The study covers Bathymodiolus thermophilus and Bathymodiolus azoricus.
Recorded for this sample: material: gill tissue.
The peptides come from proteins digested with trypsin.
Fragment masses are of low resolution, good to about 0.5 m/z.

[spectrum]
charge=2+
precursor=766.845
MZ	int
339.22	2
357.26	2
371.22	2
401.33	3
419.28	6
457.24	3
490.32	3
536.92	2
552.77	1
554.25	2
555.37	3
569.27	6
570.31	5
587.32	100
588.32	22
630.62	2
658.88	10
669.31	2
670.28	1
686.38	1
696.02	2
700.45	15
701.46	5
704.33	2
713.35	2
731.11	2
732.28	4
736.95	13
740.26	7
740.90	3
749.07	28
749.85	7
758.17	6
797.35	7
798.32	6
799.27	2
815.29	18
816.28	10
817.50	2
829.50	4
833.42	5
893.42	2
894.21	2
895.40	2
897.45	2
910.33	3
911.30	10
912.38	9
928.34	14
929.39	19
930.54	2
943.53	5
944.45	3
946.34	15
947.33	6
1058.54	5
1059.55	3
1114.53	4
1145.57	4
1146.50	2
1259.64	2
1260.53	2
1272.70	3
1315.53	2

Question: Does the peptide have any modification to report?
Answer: No, there is none to report.

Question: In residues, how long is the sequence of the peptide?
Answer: Number of residues: 15.

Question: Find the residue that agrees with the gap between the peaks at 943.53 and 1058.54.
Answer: Taking the difference yields 115.01, in agreement with aspartate (D), residue mass 115.03.

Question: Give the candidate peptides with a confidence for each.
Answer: ESGNSDNELPAGTNK (very high, 99%)

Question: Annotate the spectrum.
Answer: 401.33 y4-H2O; 419.28 y4; 457.24 b5-H2O; 490.32 y5; 569.27 y6-H2O; 587.32 y6; 588.32 y6 isotope; 658.88 y13++; 700.45 y7; 701.46 y7 isotope; 704.33 b7; 815.29 b8-H2O; 829.50 y8; 833.42 b8; 928.34 b9-H2O; 929.39 b9-NH3; 930.54 b9-NH3 isotope; 943.53 y9; 944.45 y9 isotope; 946.34 b9; 947.33 b9 isotope; 1058.54 y10; 1059.55 y10 isotope; 1114.53 b11; 1145.57 y11; 1146.50 y11 isotope; 1272.70 b13

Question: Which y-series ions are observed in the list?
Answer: y4, y5, y6, y7, y8, y9, y10, y11 and y13.

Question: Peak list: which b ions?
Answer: b7, b8, b9, b11 and b13.

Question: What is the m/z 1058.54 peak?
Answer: Peak m/z 1058.54 -> y10: the last 10 residues (DNELPAGTNK), charge 1+.

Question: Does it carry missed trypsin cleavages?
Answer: The peptide contains none.